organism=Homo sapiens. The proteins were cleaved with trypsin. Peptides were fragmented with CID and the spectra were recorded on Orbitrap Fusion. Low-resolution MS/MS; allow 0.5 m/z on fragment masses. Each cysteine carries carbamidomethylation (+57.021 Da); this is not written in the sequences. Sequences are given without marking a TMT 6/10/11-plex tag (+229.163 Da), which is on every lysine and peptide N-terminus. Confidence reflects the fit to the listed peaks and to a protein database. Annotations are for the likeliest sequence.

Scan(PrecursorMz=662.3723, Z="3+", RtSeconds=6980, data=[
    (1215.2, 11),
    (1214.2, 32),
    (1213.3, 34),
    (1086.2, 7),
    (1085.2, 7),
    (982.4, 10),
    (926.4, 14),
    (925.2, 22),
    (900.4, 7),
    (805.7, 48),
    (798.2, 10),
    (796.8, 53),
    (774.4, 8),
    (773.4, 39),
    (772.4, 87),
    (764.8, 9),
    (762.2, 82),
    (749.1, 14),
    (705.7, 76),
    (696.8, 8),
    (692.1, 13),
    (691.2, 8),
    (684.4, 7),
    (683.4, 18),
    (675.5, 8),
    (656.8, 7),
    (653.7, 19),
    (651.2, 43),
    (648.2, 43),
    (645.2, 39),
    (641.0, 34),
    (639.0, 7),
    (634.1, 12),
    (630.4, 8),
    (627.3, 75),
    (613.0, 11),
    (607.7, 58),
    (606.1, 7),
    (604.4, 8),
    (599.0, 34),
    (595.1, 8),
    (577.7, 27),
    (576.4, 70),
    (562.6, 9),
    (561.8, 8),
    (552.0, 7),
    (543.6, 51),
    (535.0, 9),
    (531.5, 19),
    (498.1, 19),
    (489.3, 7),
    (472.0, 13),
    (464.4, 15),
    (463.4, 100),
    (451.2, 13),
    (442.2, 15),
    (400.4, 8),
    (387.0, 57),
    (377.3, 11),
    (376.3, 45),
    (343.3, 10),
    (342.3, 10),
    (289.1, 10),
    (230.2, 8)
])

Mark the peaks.
376.3 [y1 +K]; 576.4 [y3 +IS]; 675.5 [y4 +V]; 772.4 [y5 +P]; 387.0 [y5^2]; 900.4 [y6 +Q]; 451.2 [y6^2]; 595.1 [y8^2 +QC]; 400.4 [b2 +LG]; 683.4 [b4 +PW]; 342.3 [b4^2]; 543.6 [b7^2 +NQC]; 607.7 [b8^2 +Q]; 705.7 [b10^2 +PV]; 762.2 [b11^2 +I]; 805.7 [b12^2 +S]; 463.4 [y2 or b6^2]; 377.3 [y1 M+1]; 684.4 [b4 M+1]; 773.4 [y5 M+1]

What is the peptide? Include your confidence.
LGPWNQCQPVISK
Chance of being right: 0.99

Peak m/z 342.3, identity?
m/z 342.3 is due to b4^2, that is, the first 4 residues (LGPW), charge 2+.

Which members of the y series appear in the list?
y1, y3, y4, y5, y6 and y8.